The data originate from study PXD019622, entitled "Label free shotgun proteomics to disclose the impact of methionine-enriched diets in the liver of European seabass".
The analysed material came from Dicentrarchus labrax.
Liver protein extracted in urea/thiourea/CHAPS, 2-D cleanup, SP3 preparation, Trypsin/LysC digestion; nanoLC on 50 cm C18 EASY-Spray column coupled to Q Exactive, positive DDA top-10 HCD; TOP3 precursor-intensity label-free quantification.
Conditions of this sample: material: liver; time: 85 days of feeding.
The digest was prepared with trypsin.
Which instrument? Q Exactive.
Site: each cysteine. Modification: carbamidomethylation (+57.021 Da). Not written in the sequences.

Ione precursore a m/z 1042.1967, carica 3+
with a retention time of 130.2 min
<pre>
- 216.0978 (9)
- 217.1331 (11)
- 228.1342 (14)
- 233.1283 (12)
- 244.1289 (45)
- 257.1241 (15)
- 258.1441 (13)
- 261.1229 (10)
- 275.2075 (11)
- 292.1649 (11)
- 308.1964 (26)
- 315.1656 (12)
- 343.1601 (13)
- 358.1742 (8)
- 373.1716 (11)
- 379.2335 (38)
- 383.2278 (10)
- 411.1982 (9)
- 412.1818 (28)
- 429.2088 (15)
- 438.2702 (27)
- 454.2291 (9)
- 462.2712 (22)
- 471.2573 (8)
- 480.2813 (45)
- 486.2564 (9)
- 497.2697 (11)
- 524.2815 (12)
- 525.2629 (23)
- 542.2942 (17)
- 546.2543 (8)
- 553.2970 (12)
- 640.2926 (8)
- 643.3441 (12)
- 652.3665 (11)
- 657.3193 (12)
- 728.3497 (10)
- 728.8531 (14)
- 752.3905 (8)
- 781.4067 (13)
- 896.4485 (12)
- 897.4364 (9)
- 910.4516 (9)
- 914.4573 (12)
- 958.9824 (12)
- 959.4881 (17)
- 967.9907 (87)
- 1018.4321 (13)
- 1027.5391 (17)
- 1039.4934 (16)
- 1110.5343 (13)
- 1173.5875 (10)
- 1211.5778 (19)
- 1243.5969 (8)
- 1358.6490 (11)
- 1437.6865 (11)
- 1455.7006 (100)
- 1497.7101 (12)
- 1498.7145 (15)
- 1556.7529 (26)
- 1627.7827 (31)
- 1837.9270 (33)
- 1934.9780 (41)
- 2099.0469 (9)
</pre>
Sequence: TAAANLDLSGIYPPIATPFTAEEEVDYKK
Conf.: very strong
PTMs: none | Monoisotopic mass: 3123.5652 Da | Mass error: +1.0 ppm | Bonds covered: 22 of 28 | From protein: 4-hydroxy-2-oxoglutarate aldolase, mitochondrial (hoga1, A0A8C4DU53) | Measured neutral mass: 3123.568 Da | Termini: one end was not made by the enzyme
Ions assigned: 275.2075 y(2), 438.2702 y(3), 553.2970 y(4), 652.3665 y(5), 781.4067 y(6), 910.4516 y(7), 1039.4934 y(8), 1110.5343 y(9), 1211.5778 y(10), 1358.6490 y(11), 1455.7006 y(12), 728.3497 y(12) 2+, 1556.7529 y(13), 1627.7827 y(14), 1837.9270 y(16), 1934.9780 y(17), 967.9907 y(17) 2+, 244.1289 b(3), 315.1656 b(4), 429.2088 b(5), 542.2942 b(6), 657.3193 b(7), 914.4573 b(10), 1027.5391 b(11), 1437.6865 y(12)-H2O, 958.9824 y(17)-H2O 2+, 411.1982 b(5)-H2O, 412.1818 b(5)-NH3, 524.2815 b(6)-H2O, 525.2629 b(6)-NH3, 640.2926 b(7)-NH3, 752.3905 b(8)-H2O, 896.4485 b(10)-H2O, 897.4364 b(10)-NH3, 1173.5875 b(12)-NH3, 228.1342 NL internal, 233.1283 YP-CO internal, 257.1241 AAN internal, 258.1441 LSG internal, 261.1229 YP internal, 292.1649 YK internal, 308.1964 PPI internal, 343.1601 NLD internal, 358.1742 YPP internal, 373.1716 DLSG internal, 379.2335 PPIA internal, 383.2278 PIAT internal, 471.2573 IYPP internal, 480.2813 PPIAT internal, 546.2543 PFTAE internal, 728.8531 y(12) 2+ M+1, 959.4881 y(17)-H2O 2+ M+1